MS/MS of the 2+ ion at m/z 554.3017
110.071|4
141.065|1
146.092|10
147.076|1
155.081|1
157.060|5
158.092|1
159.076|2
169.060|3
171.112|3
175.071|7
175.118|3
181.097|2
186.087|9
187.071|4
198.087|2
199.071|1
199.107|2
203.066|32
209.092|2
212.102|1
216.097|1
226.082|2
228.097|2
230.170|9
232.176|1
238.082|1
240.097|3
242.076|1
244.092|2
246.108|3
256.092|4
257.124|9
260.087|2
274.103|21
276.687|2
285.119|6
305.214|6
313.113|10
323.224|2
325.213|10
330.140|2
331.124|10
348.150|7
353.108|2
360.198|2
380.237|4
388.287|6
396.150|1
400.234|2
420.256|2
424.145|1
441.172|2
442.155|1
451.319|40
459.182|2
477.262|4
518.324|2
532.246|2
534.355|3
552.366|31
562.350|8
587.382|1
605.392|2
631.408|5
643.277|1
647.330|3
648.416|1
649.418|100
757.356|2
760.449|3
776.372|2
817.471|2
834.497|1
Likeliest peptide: SDAGQPTK(+304.21) (prob. 99%)
Error: -0.4 ppm
Bonds covered: 6 of 7
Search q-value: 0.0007
Source protein: Serine/threonine-protein kinase WNK1 (Wnk1, P83741)
Location: 1930-1937
Protein's organism: Mus musculus
Neutral mass: 1106.589 Da
Fragment annotation: y3 at 649.418, y1 at 451.319, b2 at 203.066, y2 at 552.366, b3 at 274.103, b4 at 331.124, b4-H2O at 313.113, internal-GQ at 186.087, internal-AGQ at 257.124, a2 at 175.071, whole tag at 305.214, y3-H2O at 631.408, b3-H2O at 256.092, internal-DA at 187.071, y4-H2O^2 at 380.237, y4-NH3 at 760.449, y2-H2O at 534.355, a3 at 246.108, internal-PT-CO at 171.112, b5-H2O at 441.172, internal-DAG at 244.092, internal-PT-H2O at 181.097, y5-NH3 at 817.471, internal-DA-CO at 159.076, b5 at 459.182, internal-PT at 199.107, b5-NH3 at 442.155, internal-GQ-CO at 158.092, y5 at 834.497

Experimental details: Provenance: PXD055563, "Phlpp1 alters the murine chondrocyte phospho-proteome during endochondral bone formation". Sample: Mus musculus. Conditions of this sample: material: chondrocytes; extract: total protein (unenriched); fraction: 10. Cleaved with trypsin. The measurements were made on Orbitrap Fusion Lumos.